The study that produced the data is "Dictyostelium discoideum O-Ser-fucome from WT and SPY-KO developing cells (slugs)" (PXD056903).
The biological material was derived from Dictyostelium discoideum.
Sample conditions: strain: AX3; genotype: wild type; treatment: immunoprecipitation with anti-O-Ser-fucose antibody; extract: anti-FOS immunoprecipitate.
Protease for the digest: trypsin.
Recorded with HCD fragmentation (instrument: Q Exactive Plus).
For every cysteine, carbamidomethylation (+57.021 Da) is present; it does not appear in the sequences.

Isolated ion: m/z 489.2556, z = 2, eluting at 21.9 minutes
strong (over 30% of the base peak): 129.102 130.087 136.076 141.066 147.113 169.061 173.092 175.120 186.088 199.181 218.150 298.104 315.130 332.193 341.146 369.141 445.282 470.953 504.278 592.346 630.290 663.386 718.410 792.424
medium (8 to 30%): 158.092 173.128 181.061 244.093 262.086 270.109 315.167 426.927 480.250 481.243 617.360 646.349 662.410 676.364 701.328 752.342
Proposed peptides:
1) ANEAFINAK (99%)
Elemental formula: C43H68N12O14
Theoretical neutral mass: 976.4978 Da
Error: -1.2 ppm
Explained intensity: 58%
Cleavages seen: 7 of 8
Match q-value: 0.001
From protein: Right handed beta helix domain-containing protein (DDB_G0293802, Q54BA1)
Residues: 335-343
Organism: Dictyostelium discoideum
Observed mass: 976.497 Da
Order not fixed by the main ion series: A1-N2
Fragment assignments: y1 147.11, y2 218.15, y3 332.19, y4 445.28, y5 592.35, y6 663.39, y7 792.42, b2 186.09, b3 315.13, y1-H2O 129.10, y1-NH3 130.09, y3-NH3 315.17, b2-NH3 169.06, b3-NH3 298.10, b4-NH3 369.14, a2 158.09, prec-H2O++ 480.25, NE internal 244.09